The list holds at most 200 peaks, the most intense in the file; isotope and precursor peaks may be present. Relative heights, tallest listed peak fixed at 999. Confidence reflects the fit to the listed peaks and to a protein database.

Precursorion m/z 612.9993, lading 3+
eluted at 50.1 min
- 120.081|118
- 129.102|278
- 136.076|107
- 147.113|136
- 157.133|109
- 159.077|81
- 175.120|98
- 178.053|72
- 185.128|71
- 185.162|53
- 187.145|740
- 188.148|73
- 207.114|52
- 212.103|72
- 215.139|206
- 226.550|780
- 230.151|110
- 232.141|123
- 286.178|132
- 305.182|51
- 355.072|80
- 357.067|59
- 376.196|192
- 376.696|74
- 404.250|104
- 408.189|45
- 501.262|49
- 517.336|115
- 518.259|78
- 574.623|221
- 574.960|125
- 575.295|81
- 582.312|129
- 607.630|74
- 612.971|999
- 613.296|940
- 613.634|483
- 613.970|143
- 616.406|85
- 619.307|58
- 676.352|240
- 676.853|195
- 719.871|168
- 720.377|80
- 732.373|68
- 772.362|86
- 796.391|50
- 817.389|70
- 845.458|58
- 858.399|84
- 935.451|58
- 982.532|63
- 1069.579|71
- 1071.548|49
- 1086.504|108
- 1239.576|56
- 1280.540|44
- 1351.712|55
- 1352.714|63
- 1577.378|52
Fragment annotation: y1-H2O (129.10), y1 (147.11), a2 (187.15), a2 iso1 (188.15), b2 (215.14), b3 (286.18), y5 (518.26), y6 (619.31), y13++ (676.35), y13++ iso1 (676.85), y14++ (719.87), y14++ iso1 (720.38), y9 (982.53), y10 (1069.58), y13 (1351.71), y13 iso1 (1352.71)
Ranking: {"TIALSPNASHLLTGGQEK": "99%"}
Mods: none; Calculated mass: 1835.9741 Da; Bond coverage: 9 of 17; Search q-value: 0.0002; From protein: Serine-threonine kinase receptor-associated protein (FOMPIDRAFT_41601, S8EP15); Position in protein: 108-125; Precursor neutral mass: 1835.976 Da; Stretches of unproven order: T1-I2, P6-A8, H10-L12, G14-E17

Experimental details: Taxonomy: Fomitopsis pinicola. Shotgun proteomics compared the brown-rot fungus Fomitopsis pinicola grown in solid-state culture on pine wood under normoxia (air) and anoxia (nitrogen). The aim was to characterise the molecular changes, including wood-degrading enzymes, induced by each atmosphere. The sample was digested using trypsin. Instrument: Orbitrap Exploris 480.